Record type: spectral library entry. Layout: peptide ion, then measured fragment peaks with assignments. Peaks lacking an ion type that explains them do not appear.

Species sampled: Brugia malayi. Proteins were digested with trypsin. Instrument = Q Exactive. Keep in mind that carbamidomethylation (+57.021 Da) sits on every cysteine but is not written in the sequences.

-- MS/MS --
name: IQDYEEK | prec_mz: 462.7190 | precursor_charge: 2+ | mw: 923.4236
# mz	I(rel) %	assignment
102.055	12	Imm-E
129.103	44	y1-H2O
130.087	34	y1-NH3
136.076	54	Imm-Y
147.113	31	y1
225.124	16	b2-NH3
242.150	23	b2
258.145	31	y2-H2O
276.155	30	y2
387.188	22	y3-H2O
397.172	11	y6-H2O++
405.199	11	y3
568.261	26	y4
683.289	100	y5
794.323	40	y6-NH3
811.348	62	y6
Assignment confidence: 99%

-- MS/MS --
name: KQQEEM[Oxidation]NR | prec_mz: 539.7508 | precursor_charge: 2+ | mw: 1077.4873
# mz	I(rel) %	assignment
101.071	21	Imm-Q
101.108	16	a1
112.087	13	Imm-R-NH3
175.119	48	y1
239.150	35	b2-H2O
240.134	22	b2-NH3
272.135	22	y2-NH3
289.162	22	y2
372.199	26	y3-CH4SO
466.698	21	y7-H2O++
501.244	19	y4-CH4SO
507.751	100	p-CH4SO++
531.237	45	p-NH3++
565.240	20	y4
630.284	24	y5-CH4SO
694.281	17	y5
758.341	60	y6-CH4SO
822.340	33	y6
886.404	54	y7-CH4SO
950.397	28	y7
Assignment confidence: 99%

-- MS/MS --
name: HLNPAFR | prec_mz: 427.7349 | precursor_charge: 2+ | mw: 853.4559
# mz	I(rel) %	assignment
110.071	100	Imm-H
112.086	3	Imm-R-NH3
120.080	12	Imm-F
141.102	4	int(PA-CO)
158.091	5	y1-NH3
169.096	6	int(PA)
175.118	15	y1
212.102	6	int(NP)
223.154	28	a2
228.133	3	int(LN)
251.149	18	b2
283.138	3	int(NPA)
305.158	6	y2-NH3
347.181	9	b3-H2O
365.191	3	b3
418.726	2	p-H2O++
473.247	5	y4-NH3
490.274	14	y4
587.289	5	y5-NH3
604.316	32	y5
717.399	21	y6
Assignment confidence: 99%

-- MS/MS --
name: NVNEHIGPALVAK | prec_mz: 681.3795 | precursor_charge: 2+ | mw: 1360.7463
# mz	I(rel) %	assignment
102.055	21	Imm-E
110.071	100	Imm-H
129.102	89	y1-H2O
130.086	61	y1-NH3
141.102	20	int(PA-CO)
147.112	89	y1
169.097	27	int(PA)
186.123	89	a2
214.118	40	b2
218.149	69	y2
226.118	28	int(GPA)
244.092	17	int(NE)
267.108	16	int(EH)
317.217	22	y3
328.162	16	b3
339.201	16	int(IGPA)
381.150	30	int(NEH)
457.202	18	b4
566.266	27	a5
574.823	26	y11++
594.261	56	b5
655.411	62	y7
672.865	40	p-NH3++
707.344	43	b6
764.366	21	b7
768.495	25	y8
905.553	21	y9
932.456	30	b9
1045.538	29	b10
Assignment confidence: 99%

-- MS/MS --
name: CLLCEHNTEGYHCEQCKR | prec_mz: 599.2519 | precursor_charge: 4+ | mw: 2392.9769
# mz	I(rel) %	assignment
102.055	6	Imm-E
110.071	100	Imm-H
133.043	32	a1
136.075	17	Imm-Y
175.118	16	y1
246.126	60	a2
252.108	4	int(HN)
267.108	6	int(EH)
274.121	14	b2
509.219	6	y7++
591.300	4	y4
594.746	7	p-H2O++++
594.997	15	p-NH3++++
595.245	12	p-NH3++++ isotope
669.929	6	y15+++
670.264	13	y15+++ isotope
707.625	28	y16+++
720.341	4	y5
745.319	4	y17+++
791.325	5	y12++
880.374	11	y6
1017.428	4	y7
Assignment confidence: 99%